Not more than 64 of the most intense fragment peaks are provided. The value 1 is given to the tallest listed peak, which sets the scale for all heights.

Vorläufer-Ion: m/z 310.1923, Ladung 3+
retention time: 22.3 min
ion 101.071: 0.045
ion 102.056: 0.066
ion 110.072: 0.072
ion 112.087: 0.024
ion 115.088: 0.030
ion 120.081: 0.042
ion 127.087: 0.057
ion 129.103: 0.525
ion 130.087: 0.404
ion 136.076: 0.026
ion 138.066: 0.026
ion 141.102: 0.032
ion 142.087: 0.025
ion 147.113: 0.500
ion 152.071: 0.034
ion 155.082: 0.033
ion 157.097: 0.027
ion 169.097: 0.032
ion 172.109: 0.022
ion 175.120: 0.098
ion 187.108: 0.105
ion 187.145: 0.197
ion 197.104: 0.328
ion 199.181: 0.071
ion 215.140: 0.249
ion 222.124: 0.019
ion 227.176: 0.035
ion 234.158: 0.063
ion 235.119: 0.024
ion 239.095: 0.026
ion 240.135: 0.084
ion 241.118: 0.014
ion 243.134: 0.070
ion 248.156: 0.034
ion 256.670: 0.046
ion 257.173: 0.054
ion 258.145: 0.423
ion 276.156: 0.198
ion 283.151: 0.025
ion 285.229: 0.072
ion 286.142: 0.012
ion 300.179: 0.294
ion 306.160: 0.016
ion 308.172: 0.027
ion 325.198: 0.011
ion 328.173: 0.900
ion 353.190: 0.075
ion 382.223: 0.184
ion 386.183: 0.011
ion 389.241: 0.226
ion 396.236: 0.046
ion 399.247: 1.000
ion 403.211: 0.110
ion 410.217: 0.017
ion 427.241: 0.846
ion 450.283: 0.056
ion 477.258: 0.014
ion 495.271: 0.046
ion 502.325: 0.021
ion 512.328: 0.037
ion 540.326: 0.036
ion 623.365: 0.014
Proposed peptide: GRNVLLEK [high]
Modified residues: none | Monoisotopic mass: 927.5502 Da | Precursor error: +5.3 ppm | Matched intensity: 76% | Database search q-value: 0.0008 | Residues the ladder does not order: G1-N3
Marked peaks: {"399.247": "a4", "328.173": "b3", "427.241": "b4", "129.103": "y1-H2O", "147.113": "y1", "258.145": "y2-H2O", "130.087": "y1-NH3", "197.104": "b2-NH3", "300.179": "a3", "215.140": "LE-CO internal", "389.241": "y3", "276.156": "y2", "199.181": "LL-CO internal", "243.134": "LE internal", "102.056": "imm E", "512.328": "a5", "540.326": "b5", "227.176": "LL internal", "112.087": "imm R-NH3", "502.325": "y4", "410.217": "b4-NH3"}

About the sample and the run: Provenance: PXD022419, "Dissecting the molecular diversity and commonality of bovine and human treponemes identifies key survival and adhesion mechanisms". Sample conditions: material: cell pellet. Proteins were subjected to digestion with trypsin. What were the spectra measured on? Q Exactive.